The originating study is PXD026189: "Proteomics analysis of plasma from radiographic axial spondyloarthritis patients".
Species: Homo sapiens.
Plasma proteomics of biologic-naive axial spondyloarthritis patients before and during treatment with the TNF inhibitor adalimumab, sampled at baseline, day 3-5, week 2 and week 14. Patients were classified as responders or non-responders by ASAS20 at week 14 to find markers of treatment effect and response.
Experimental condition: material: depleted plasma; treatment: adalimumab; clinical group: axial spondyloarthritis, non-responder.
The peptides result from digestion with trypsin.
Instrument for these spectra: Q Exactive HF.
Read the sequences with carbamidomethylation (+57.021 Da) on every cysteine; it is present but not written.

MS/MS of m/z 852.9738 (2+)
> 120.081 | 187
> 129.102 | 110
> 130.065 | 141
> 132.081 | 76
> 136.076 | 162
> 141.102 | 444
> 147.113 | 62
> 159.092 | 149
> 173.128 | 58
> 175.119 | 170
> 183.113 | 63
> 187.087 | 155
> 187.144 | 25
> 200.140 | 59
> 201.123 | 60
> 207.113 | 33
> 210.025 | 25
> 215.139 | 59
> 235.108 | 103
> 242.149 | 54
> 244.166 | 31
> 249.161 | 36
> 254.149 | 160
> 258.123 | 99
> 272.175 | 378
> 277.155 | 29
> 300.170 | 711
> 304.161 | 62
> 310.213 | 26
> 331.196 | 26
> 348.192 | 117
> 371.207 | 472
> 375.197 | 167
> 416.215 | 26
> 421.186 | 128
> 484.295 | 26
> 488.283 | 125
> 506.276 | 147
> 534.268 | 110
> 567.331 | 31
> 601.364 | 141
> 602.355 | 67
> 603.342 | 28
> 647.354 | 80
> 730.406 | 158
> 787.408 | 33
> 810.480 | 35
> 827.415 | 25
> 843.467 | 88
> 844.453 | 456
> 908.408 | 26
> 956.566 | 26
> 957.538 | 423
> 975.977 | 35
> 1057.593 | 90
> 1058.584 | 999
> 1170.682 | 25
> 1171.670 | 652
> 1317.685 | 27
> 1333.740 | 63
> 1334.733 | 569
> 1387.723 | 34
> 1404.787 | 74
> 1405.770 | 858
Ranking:
- LWAYLTINQ(deam)LLAER, probability 0.98
Theoretical neutral mass: 1703.9247 Da; Error: +4.9 ppm; Backbone bonds with an ion: 12 of 13; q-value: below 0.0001; Protein: Inter-alpha-trypsin inhibitor heavy chain H2 (ITIH2, P19823); Residues: 583-596; Species: Homo sapiens; Observed mass: 1703.933 Da
Peak identities:
> 120.081 | 187 ?
> 129.102 | 110 ?
> 130.065 | 141 ?
> 132.081 | 76 ?
> 136.076 | 162 immonium Y
> 141.102 | 444 ?
> 147.113 | 62 ?
> 159.092 | 149 immonium W
> 173.128 | 58 ?
> 175.119 | 170 y1+
> 183.113 | 63 ?
> 187.087 | 155 ?
> 187.144 | 25 int LT-CO
> 200.140 | 59 ?
> 201.123 | 60 ?
> 207.113 | 33 int AY-CO
> 210.025 | 25 ?
> 215.139 | 59 int LT
> 235.108 | 103 int AY
> 242.149 | 54 ?
> 244.166 | 31 ?
> 249.161 | 36 int YL-CO
> 254.149 | 160 ?
> 258.123 | 99 int WA
> 272.175 | 378 a2+
> 277.155 | 29 int YL
> 300.170 | 711 b2+
> 304.161 | 62 y2+
> 310.213 | 26 ?
> 331.196 | 26 ?
> 348.192 | 117 int AYL
> 371.207 | 472 b3+
> 375.197 | 167 y3+
> 416.215 | 26 ?
> 421.186 | 128 int WAY
> 484.295 | 26 ?
> 488.283 | 125 y4+
> 506.276 | 147 a4+
> 534.268 | 110 b4+
> 567.331 | 31 ?
> 601.364 | 141 y5+
> 602.355 | 67 ?
> 603.342 | 28 ?
> 647.354 | 80 b5+
> 730.406 | 158 y6+
> 787.408 | 33 ?
> 810.480 | 35 ?
> 827.415 | 25 ?
> 843.467 | 88 ?
> 844.453 | 456 y7+
> 908.408 | 26 ?
> 956.566 | 26 ?
> 957.538 | 423 y8+
> 975.977 | 35 ?
> 1057.593 | 90 ?
> 1058.584 | 999 y9+
> 1170.682 | 25 ?
> 1171.670 | 652 y10+
> 1317.685 | 27 ?
> 1333.740 | 63 ?
> 1334.733 | 569 y11+
> 1387.723 | 34 ?
> 1404.787 | 74 ?
> 1405.770 | 858 y12+